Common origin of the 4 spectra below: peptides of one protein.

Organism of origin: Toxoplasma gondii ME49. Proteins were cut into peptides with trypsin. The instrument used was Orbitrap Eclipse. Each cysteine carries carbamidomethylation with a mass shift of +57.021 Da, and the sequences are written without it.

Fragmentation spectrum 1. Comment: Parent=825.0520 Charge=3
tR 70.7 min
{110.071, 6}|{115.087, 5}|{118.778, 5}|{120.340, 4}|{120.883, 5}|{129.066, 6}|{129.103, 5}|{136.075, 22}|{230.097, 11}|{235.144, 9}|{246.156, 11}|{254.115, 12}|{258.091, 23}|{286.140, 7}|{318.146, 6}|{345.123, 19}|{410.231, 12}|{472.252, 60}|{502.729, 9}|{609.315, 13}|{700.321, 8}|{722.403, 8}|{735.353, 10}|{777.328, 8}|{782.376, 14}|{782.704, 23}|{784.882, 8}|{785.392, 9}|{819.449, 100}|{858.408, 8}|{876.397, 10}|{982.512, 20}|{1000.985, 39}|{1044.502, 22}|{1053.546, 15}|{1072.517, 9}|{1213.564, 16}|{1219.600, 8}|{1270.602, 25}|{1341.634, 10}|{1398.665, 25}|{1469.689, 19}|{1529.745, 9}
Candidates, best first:
  GAPCSPTSFVAGAGCAYPLHPEAR, almost certain
Interpreted peaks: imm(H) at 110.071, b2 at 129.066, imm(Y) at 136.075, internal PC-CO at 230.097, y2 at 246.156, internal PC at 258.091, internal SPT at 286.140, internal PCS at 345.123, y7++ at 410.231, y4 at 472.252, y5 at 609.315, y6 at 722.403, y14++ at 735.353, y15++ at 784.882, y7 at 819.449, y16++ at 858.408, y8 at 982.512, y19++ at 1000.985, y20++ at 1044.502, y9 at 1053.546, y10 at 1213.564, y11 at 1270.602, y12 at 1341.634, y13 at 1398.665, y14 at 1469.689

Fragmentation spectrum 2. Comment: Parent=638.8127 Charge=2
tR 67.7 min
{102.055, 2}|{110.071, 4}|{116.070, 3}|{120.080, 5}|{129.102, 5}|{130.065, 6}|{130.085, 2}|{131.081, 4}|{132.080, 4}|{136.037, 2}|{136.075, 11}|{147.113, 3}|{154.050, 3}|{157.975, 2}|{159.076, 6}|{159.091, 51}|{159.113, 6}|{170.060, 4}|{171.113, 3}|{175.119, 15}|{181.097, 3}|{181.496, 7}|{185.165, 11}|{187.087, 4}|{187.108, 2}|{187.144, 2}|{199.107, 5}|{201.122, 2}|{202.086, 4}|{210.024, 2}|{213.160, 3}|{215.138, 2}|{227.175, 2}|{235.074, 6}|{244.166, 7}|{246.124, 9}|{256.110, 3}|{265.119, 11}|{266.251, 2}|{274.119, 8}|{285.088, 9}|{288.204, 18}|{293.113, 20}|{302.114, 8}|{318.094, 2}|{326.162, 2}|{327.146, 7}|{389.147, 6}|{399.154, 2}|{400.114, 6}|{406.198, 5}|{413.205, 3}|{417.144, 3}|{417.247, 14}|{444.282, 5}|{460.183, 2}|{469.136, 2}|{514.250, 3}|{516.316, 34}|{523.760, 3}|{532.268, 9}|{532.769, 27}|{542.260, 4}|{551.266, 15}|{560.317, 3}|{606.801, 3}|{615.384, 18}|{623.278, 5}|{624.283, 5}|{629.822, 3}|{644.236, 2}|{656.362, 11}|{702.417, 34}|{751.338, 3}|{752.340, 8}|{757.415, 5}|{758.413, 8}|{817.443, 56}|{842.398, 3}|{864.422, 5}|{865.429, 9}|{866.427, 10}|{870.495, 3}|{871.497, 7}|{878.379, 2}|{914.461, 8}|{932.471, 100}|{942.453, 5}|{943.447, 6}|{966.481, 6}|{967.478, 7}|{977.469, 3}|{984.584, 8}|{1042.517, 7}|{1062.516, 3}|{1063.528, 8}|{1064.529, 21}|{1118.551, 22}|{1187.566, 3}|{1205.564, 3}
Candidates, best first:
  ASWDDSVVEIR, almost certain
Interpreted peaks: imm(E) at 102.055, a2 at 131.081, b2 at 159.076, imm(W) at 159.091, internal SV-CO at 159.113, y1 at 175.119, internal SV at 187.108, internal SW-CO at 246.124, internal SW-H2O at 256.110, internal SW at 274.119, y2 at 288.204, internal WD at 302.114, internal DDS at 318.094, b3-H2O at 327.146, internal SWD at 389.147, internal WDD at 417.144, y3 at 417.247, b4 at 460.183, y4 at 516.316, y9-NH3++ at 551.266, y5 at 615.384, b6-H2O at 644.236, y6 at 702.417, y7 at 817.443, y8-H2O at 914.461, y8 at 932.471, y9 at 1118.551, y10-H2O at 1187.566

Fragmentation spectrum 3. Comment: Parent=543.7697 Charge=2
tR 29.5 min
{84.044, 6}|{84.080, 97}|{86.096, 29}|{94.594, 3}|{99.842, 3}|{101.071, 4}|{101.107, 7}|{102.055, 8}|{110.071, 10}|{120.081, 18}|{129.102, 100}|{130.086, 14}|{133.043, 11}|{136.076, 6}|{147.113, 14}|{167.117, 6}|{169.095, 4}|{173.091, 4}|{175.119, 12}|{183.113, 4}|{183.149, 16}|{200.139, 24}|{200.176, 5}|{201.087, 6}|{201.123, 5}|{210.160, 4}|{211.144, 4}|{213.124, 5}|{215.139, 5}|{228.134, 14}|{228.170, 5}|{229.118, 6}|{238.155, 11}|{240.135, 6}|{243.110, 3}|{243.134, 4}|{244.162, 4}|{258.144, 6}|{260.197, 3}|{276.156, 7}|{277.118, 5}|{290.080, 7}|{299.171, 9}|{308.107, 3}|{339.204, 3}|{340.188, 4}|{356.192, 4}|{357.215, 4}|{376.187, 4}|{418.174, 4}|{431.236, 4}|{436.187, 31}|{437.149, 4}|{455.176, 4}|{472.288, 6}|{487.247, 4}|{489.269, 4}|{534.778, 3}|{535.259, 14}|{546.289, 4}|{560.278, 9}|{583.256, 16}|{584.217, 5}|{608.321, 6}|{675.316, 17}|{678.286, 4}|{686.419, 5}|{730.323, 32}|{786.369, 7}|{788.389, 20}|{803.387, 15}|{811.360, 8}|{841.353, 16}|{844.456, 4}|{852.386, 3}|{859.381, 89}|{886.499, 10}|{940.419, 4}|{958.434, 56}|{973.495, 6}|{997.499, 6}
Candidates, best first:
  KVEFFCEK, almost certain
Interpreted peaks: imm(E-H2O) at 84.044, imm(K-NH3) at 84.080, a1 at 101.107, imm(E) at 102.055, imm(F) at 120.081, y1-H2O at 129.102, y1-NH3 at 130.086, imm(C(cam)) at 133.043, y1 at 147.113, a2 at 200.176, b2-H2O at 210.160, b2-NH3 at 211.144, b2 at 228.170, y2-H2O at 258.144, y2 at 276.156, b3-H2O at 339.204, b3-NH3 at 340.188, b3 at 357.215, internal VEF at 376.187, y3-H2O at 418.174, y3 at 436.187, internal FCE at 437.149, internal FFC at 455.176, prec-NH3++ at 535.259, y4 at 583.256, internal EFFC at 584.217, y5 at 730.323, y6-H2O at 841.353, b7 at 940.419, y7 at 958.434

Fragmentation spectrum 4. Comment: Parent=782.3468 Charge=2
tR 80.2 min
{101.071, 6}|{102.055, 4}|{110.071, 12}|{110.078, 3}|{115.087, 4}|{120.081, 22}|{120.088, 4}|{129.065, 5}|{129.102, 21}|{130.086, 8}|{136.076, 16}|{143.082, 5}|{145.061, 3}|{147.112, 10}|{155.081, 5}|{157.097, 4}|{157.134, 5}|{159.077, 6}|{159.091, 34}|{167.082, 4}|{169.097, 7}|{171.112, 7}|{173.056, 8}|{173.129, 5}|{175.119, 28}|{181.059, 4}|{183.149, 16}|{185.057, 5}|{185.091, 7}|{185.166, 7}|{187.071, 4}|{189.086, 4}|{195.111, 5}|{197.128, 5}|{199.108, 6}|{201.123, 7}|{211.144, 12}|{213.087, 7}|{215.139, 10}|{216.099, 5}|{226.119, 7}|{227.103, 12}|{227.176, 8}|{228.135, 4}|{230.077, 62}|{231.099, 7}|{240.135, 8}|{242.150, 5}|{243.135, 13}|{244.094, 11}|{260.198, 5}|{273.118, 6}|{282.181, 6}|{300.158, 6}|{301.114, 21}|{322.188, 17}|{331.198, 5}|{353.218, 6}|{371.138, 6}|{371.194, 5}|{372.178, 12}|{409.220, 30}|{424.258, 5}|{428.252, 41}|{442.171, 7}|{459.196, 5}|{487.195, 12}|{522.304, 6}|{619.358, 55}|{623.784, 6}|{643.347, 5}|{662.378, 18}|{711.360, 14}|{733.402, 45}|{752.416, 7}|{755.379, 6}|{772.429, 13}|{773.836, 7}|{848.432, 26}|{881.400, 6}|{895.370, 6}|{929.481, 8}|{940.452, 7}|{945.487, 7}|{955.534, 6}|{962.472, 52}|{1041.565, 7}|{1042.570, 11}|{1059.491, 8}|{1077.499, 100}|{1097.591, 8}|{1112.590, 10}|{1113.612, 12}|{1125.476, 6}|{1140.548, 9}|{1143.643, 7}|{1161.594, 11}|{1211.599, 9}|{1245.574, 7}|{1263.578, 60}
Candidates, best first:
  DGGAWDNDNPLSFR, almost certain
Interpreted peaks: internal GA-CO at 101.071, imm(F) at 120.081, internal GA at 129.065, a2 at 145.061, imm(W) at 159.091, b2 at 173.056, internal LS-CO at 173.129, y1 at 175.119, internal PL-CO at 183.149, internal LS at 201.123, internal PL at 211.144, b3 at 230.077, a4 at 273.118, b4 at 301.114, y2 at 322.188, y3 at 409.220, b5 at 487.195, y4 at 522.304, y5 at 619.358, y10-NH3++ at 623.784, y6 at 733.402, prec-NH3++ at 773.836, y7 at 848.432, y8 at 962.472, y9-H2O at 1059.491, y9 at 1077.499, y10-H2O at 1245.574, y10 at 1263.578

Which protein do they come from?
START domain-containing protein (TGME49_228130, S8G6G5).

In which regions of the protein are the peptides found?
ASWDDSVVEIR (73-83), GAPCSPTSFVAGAGCAYPLHPEAR (461-484), KVEFFCEK (623-630), DGGAWDNDNPLSFR (656-669).

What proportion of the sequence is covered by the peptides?
57 of 761 residues (7%).